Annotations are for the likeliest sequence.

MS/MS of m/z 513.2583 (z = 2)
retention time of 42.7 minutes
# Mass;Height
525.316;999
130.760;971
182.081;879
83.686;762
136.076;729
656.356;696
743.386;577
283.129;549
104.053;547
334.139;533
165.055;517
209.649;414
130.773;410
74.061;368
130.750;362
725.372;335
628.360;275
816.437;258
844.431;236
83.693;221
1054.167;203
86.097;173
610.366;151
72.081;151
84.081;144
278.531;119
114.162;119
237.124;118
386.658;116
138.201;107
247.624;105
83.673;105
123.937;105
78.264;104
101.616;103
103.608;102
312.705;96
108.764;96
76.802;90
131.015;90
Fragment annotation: [(72.08, "imm V"), (74.06, "imm T"), (104.05, "imm M"), (136.08, "imm Y"), (182.08, "y1"), (283.13, "y2"), (525.32, "b5"), (628.36, "a6"), (656.36, "b6"), (725.37, "b7-18"), (743.39, "b7"), (816.44, "a8"), (844.43, "b8")]
Match: ARTPVMSTY (prob. 99%)
PTMs: none
Chemical formula: C44H72N12O14S
Calculated monoisotopic mass: 1024.5012 Da
Precursor mass error: +0.9 ppm
Share of listed intensity explained: 51%
Bonds covered: 4 of 8
Protein match: Puromycin-sensitive aminopeptidase (NPEPPS, P55786)
Species: Homo sapiens
Observed mass: 1024.502 Da

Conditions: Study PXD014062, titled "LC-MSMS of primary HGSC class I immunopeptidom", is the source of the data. Sampled organism(s): Homo sapiens. Sample conditions: material: ovarian tumor tissue; clinical group: high-grade serous ovarian carcinoma; extract: MHC class I immunoprecipitated peptides (W6/32). Note that the peptides were measured with no protease digestion. The measurements were made on Q Exactive HF.